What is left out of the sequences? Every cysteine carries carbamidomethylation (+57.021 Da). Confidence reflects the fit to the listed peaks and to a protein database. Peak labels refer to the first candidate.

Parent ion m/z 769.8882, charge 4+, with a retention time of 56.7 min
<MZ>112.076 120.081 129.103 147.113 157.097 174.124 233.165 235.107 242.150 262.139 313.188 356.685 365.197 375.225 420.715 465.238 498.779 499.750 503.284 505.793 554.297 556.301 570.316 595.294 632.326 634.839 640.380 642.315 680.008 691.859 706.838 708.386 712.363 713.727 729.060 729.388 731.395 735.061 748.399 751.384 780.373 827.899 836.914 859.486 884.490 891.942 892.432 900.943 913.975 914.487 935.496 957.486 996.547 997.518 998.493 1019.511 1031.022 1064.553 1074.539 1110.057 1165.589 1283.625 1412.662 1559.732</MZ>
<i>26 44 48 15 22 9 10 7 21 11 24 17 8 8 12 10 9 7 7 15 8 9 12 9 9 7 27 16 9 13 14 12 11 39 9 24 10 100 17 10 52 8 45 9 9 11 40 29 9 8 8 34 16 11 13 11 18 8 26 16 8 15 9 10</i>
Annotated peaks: [(147.113, "y(1) +K"), (262.139, "y(2) +D"), (375.225, "y(3) +L"), (503.284, "y(4) +Q"), (632.326, "y(5) +E"), (731.395, "y(6) +V"), (859.486, "y(7) +K"), (996.547, "y(8) +H"), (498.779, "y(8)^2"), (1283.625, "y(11) +GDD"), (642.315, "y(11)^2"), (1412.662, "y(12) +E"), (706.838, "y(12)^2"), (1559.732, "y(13) +F"), (780.373, "y(13)^2"), (836.914, "y(14)^2 +L"), (900.943, "y(15)^2 +Q"), (957.486, "y(16)^2 +L"), (1031.022, "y(17)^2 +F"), (1074.539, "y(18)^2 +S"), (1110.057, "y(19)^2 +A"), (157.097, "b(2) +GV"), (313.188, "b(3) +K[Formyl]"), (465.238, "b(10)^2"), (891.942, "y(15)-H2O^2"), (892.432, "y(15)-NH3^2"), (554.297, "b(6)-H2O"), (712.363, "b(8)-H2O"), (356.685, "b(8)-H2O^2"), (420.715, "b(9)-H2O^2"), (998.493, "b(11)-H2O"), (499.750, "b(11)-H2O^2"), (129.103, "a(2)"), (235.107, "int(SF)"), (242.150, "int(LQ)"), (120.081, "imm. F")]
Peptide matches:
- GVK[Formyl]GTTGTQASFLQLFEGDDHKVEQLDK	90%
Chemical formula: C134H210N36O47
Calculated mass: 3075.5149 Da
Error: +2.9 ppm
Backbone bonds with an ion: 19 of 27
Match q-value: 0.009
Protein match: Adenylosuccinate lyase (ADSL, P30566)
Residues whose order the peaks leave open: G1-V2, G4-Q9, G18-D20

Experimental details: The origin of the sample is Homo sapiens. The sample was digested using trypsin. Spectra were recorded on Q Exactive using HCD fragmentation.